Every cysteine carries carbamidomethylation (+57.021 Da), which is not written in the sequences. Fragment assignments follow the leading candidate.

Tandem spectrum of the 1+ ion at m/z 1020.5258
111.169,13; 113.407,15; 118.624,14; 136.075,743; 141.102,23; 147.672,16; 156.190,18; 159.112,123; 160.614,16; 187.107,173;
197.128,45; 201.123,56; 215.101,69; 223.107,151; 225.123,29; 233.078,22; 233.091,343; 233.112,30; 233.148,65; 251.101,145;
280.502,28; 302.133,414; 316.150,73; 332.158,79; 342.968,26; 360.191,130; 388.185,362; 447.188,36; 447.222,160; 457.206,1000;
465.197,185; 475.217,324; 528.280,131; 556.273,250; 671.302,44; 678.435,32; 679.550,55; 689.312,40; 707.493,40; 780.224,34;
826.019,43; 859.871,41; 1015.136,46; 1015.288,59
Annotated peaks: y2 233.148, b2 225.123, b3 388.185, b4 475.217, b6 689.312, b4-H2O 457.206, b5-H2O 556.273, b6-H2O 671.302, a2 197.128, a3 360.191, a4 447.222, int SV-CO 159.112, int SV 187.107, int VT 201.123, int VD 215.101, int YS-CO 223.107, int YS-H2O 233.091, int YS 251.101, int SVD 302.133, int DVT 316.150, int YSVD 465.197, imm(Y) 136.075
Ranked matches:
1) [Gln->pyro-Glu]-QLYSVDVTL	secure
Calculated mass: 1019.5175 Da
Share of listed intensity explained: 86%
Bonds covered: 5 of 8
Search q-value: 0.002
Source protein: Zinc finger protein RFP (TRIM27, P14373)
Location: 312-320
Neutral mass: 1019.519 Da
Order not shown by the fragments: Q1-L2, V5-D6, T8-L9

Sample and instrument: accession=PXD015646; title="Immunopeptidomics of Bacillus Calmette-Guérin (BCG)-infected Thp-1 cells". Experimental condition: organism: Homo sapiens infected with Mycobacterium bovis BCG; strain: THP-1; material: macrophage-like cells (PMA-differentiated); treatment: infection with BCG-GFP; extract: HLA class I-bound peptides (W6/32 immunoprecipitation); fraction: pooled odd HPLC fractions. No protease was added before measurement. Spectra from Orbitrap Fusion Lumos.